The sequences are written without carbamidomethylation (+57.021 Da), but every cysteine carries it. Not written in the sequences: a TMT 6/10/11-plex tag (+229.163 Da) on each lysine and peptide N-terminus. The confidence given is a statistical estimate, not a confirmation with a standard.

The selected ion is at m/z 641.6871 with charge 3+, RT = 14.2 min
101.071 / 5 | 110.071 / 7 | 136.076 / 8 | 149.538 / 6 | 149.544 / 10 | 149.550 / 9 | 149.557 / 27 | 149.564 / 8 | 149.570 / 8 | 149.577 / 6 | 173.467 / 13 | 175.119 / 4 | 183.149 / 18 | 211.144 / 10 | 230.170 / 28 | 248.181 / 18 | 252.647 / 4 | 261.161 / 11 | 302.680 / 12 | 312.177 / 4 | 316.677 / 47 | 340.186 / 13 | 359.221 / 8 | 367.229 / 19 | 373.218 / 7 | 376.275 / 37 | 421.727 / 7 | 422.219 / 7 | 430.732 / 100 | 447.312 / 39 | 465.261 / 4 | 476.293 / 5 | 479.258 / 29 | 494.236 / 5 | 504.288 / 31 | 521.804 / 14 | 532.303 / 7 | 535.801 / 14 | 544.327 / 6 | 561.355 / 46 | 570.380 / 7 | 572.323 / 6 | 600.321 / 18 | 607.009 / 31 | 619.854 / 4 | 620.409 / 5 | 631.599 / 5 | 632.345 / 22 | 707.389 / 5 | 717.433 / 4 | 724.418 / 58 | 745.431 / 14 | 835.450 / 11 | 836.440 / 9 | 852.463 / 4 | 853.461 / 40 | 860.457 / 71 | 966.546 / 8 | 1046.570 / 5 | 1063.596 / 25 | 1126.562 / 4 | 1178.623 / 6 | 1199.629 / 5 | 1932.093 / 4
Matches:
1. HHQIDPLEYNAK - near certain
Mods: only the fixed ones
Elemental formula: C81[13C]8H137N21[15N]2O24
Calculated mass: 1922.0416 Da
Matched intensity: 77%
Backbone bonds with an ion: 11 of 11
Taxon: Chaetomium thermophilum
Neutral mass: 1922.039 Da
Residues whose order the peaks leave open: none
Identified fragments:
101.071 / 5 [imm Q] | 110.071 / 7 [imm H] | 136.076 / 8 [imm Y] | 149.538 / 6 [unassigned] | 149.544 / 10 [unassigned] | 149.550 / 9 [unassigned] | 149.557 / 27 [unassigned] | 149.564 / 8 [unassigned] | 149.570 / 8 [unassigned] | 149.577 / 6 [unassigned] | 173.467 / 13 [unassigned] | 175.119 / 4 [unassigned] | 183.149 / 18 [internal PL-CO] | 211.144 / 10 [internal PL] | 230.170 / 28 [intact tag] | 248.181 / 18 [unassigned] | 252.647 / 4 [b2^2] | 261.161 / 11 [unassigned] | 302.680 / 12 [unassigned] | 312.177 / 4 [unassigned] | 316.677 / 47 [b3^2] | 340.186 / 13 [internal PLE] | 359.221 / 8 [unassigned] | 367.229 / 19 [b1] | 373.218 / 7 [b4^2] | 376.275 / 37 [y1] | 421.727 / 7 [b5-H2O^2] | 422.219 / 7 [b5-NH3^2] | 430.732 / 100 [b5^2] | 447.312 / 39 [y2] | 465.261 / 4 [unassigned] | 476.293 / 5 [a2] | 479.258 / 29 [b6^2] | 494.236 / 5 [internal HQID] | 504.288 / 31 [b2] | 521.804 / 14 [unassigned] | 532.303 / 7 [y7^2] | 535.801 / 14 [b7^2] | 544.327 / 6 [y3-NH3] | 561.355 / 46 [y3] | 570.380 / 7 [unassigned] | 572.323 / 6 [unassigned] | 600.321 / 18 [b8^2] | 607.009 / 31 [unassigned] | 619.854 / 4 [unassigned] | 620.409 / 5 [unassigned] | 631.599 / 5 [unassigned] | 632.345 / 22 [b3] | 707.389 / 5 [y4-NH3] | 717.433 / 4 [a4] | 724.418 / 58 [y4] | 745.431 / 14 [b4] | 835.450 / 11 [y5-H2O] | 836.440 / 9 [y5-NH3] | 852.463 / 4 [unassigned] | 853.461 / 40 [y5] | 860.457 / 71 [b5] | 966.546 / 8 [y6] | 1046.570 / 5 [y7-NH3] | 1063.596 / 25 [y7] | 1126.562 / 4 [unassigned] | 1178.623 / 6 [y8] | 1199.629 / 5 [b8] | 1932.093 / 4 [unassigned]

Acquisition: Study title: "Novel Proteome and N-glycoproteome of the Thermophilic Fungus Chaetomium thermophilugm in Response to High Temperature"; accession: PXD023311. The specimen is from Thermochaetoides thermophila. Recorded for this sample: strain: CGMCC 3.17990; material: mycelium; medium: CCM medium; time: 3 days growth; temperature: 30, 50 and 55 °C mixed in one TMT set; fraction: 15. Digested with trypsin. Acquisition details: instrument Q Exactive Plus, fragmentation HCD.